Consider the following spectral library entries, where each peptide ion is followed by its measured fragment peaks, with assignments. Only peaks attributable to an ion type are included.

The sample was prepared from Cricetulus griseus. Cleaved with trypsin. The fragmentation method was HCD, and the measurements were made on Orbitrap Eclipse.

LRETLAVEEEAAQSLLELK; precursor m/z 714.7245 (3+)
260.196 210 y2
521.281 382 b9(2+)
607.312 323 y11-NH3(2+)
684.408 695 b6
702.440 384 y6
783.470 754 b7
813.474 254 y7-NH3
830.501 309 y7
901.535 742 y8
912.511 999 b8
972.557 400 y9
1041.549 424 b9
1170.609 309 b10
Estimated confidence: confident

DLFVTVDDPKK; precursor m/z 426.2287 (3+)
147.113 82 y1
186.634 39 y3(2+)
201.123 999 a2
219.149 448 internal FV-CO
226.154 121 internal PK
229.117 160 b2
247.143 106 internal FV
348.193 30 a3
372.260 310 y3
376.182 34 b3
401.717 79 y7(2+)
420.228 48 precursor-H2O(3+)
487.287 46 y4
602.313 177 y5
701.379 142 y6
802.427 496 y7
901.501 41 y8
Estimated confidence: confident

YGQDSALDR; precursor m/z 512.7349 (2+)
136.075 999 Imm-Y
158.093 40 y1-NH3
175.118 253 y1
193.098 63 a2
221.091 126 b2
290.147 74 y2
349.151 48 b3
393.690 158 y7-H2O(2+)
403.231 95 y3
464.177 42 b4
474.265 102 y4
561.298 261 y5
676.325 414 y6
787.362 88 y7-NH3
804.376 139 y7
844.378 95 y8-NH3
861.405 478 y8
Estimated confidence: confident

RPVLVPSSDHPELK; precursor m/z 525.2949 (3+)
260.198 241 y2
312.179 118 y5(2+)
353.228 218 b3
413.213 931 y7(2+)
438.321 139 a4
466.313 999 b4
486.293 381 y4
496.245 123 y9-H2O(2+)
505.252 456 y9(2+)
519.289 147 precursor-H2O(3+)
537.387 323 a5
565.380 827 b5
623.347 168 y5
657.836 299 b12(2+)
825.412 120 y7
894.416 107 y8-H2O
912.443 273 y8
951.518 257 b9
1009.490 598 y9
Estimated confidence: confident

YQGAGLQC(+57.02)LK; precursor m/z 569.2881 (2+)
129.066 25 internal GA
129.102 99 y1-H2O
130.086 42 y1-NH3
133.043 59 Imm-C(cam)
136.075 999 Imm-Y
143.117 22 internal GL-CO
147.112 79 y1
171.112 28 internal GL
186.087 19 internal QG
260.196 21 y2
264.134 24 a2
275.102 110 b2-NH3
289.096 17 internal QC(+57.02)
292.129 203 b2
299.172 19 internal GLQ
349.150 78 b3
420.230 101 y3
487.753 20 y9(2+)
530.271 19 y4-H2O
531.256 33 y4-NH3
548.285 86 y4
560.772 49 precursor-NH3(2+)
661.369 32 y5
700.342 22 b7-H2O
718.389 183 y6
789.424 84 y7
846.449 779 y8
957.479 138 y9-NH3
974.507 30 y9
Estimated confidence: confident

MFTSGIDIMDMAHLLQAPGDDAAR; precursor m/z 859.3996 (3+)
214.154 253 internal LQ-CO
231.113 101 internal FT-H2O
242.150 209 internal LQ
249.123 125 internal FT
251.121 999 a2
279.117 397 b2
317.195 232 y3
380.161 217 b3
432.220 189 y4
701.318 678 y7
772.357 473 y8
790.876 131 y15(2+)
791.372 169 y15(2+)+i
856.402 225 y16(2+)
883.393 190 y9-NH3
900.418 303 y9
912.934 228 y17(2+)
970.459 670 y18(2+)
1013.491 471 y10
1026.999 176 y19(2+)
1055.506 258 y20(2+)
1099.026 614 y21(2+)
1126.587 306 y11
1149.539 663 y22(2+)
1157.511 121 b22-NH3(2+)
1263.636 245 y12
1334.665 117 y13
1465.720 141 y14
Estimated confidence: confident